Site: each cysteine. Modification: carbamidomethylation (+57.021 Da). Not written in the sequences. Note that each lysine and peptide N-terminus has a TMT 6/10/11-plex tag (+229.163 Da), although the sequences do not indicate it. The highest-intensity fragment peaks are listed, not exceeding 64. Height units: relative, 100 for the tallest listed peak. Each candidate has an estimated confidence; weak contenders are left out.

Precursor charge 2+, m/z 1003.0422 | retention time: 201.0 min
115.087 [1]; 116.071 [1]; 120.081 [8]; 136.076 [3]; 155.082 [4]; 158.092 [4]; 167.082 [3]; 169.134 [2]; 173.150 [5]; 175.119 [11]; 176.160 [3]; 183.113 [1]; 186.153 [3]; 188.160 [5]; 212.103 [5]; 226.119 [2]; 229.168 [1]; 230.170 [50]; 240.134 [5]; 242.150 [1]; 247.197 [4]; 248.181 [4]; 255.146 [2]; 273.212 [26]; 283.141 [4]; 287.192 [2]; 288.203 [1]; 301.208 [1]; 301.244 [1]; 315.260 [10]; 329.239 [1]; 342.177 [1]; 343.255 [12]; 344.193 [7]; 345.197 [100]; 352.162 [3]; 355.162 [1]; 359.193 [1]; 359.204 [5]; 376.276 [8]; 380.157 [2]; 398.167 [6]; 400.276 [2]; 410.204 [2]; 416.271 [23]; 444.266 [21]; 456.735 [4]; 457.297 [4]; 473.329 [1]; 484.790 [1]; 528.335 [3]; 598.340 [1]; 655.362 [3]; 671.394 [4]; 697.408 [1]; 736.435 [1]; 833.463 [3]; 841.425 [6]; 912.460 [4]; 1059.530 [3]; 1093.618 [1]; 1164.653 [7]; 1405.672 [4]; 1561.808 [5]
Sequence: DVPGGADAFIGFGGIQVR
Estimated confidence: very strong
Modifications: only the fixed ones | Theoretical neutral mass: 2004.0632 Da | Explained intensity: 63% | Bonds covered: 9 of 17 | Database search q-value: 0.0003
Peak identities: [(120.081, "immonium F"), (155.082, "internal PG"), (158.092, "y1-NH3"), (175.119, "y1"), (212.103, "internal PGG"), (230.170, "cleaved tag"), (242.150, "internal IQ"), (283.141, "internal PGGA"), (345.197, "b1"), (398.167, "internal PGGAD"), (416.271, "a2"), (444.266, "b2"), (598.340, "b4"), (655.362, "b5"), (833.463, "y8"), (841.425, "b7"), (912.460, "b8"), (1059.530, "b9"), (1093.618, "y10"), (1164.653, "y11"), (1561.808, "y16")]

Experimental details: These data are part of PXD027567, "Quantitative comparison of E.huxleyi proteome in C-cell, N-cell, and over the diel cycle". The biological source of the sample is Emiliania huxleyi. The peptides result from digestion with trypsin. The instrument was Q Exactive HF, and the fragmentation method was HCD.